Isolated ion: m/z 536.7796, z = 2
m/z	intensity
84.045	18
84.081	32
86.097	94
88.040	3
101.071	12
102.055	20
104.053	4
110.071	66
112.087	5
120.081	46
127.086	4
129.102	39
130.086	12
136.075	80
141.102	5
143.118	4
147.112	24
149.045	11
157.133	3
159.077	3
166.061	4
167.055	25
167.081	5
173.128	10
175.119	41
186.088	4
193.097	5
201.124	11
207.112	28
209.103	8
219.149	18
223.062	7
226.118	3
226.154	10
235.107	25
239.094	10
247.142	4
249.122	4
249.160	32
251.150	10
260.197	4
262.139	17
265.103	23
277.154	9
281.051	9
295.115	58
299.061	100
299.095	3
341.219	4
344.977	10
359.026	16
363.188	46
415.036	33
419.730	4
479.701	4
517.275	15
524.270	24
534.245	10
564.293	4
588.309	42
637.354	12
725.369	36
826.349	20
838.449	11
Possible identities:
#1 SFIHAVQDR (confident)
Molecular formula: C47H73N15O14
Calculated mass: 1071.5461 Da
Explained intensity: 39%
Backbone bonds with an ion: 5 of 8
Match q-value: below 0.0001
Protein match: Stonin-2 (Ston2, Q8BZ60)
Protein's organism: Mus musculus
Order not fixed by the main ion series: S1-F2, V6-D8
Assigned peaks:
imm. Q-NH3 84.05
imm. L/I 86.10
imm. D 88.04
imm. Q 101.07
imm. H 110.07
imm. R-NH3 112.09
imm. F 120.08
y1 175.12
a2 207.11
b2 235.11
y6(2+) 363.19
y7(2+) 419.73
y4 517.28
y5 588.31
y6 725.37
y7 838.45

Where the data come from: The sample was sourced from Mus musculus. Sample details: strain: Pkd1 flox/flox; Pax8rtTA; TetOCre; material: primary kidney cell culture; extract: anti-Anks3 immunoprecipitate, 75 kDa gel band. Digested with trypsin. Recorded on Q Exactive Plus.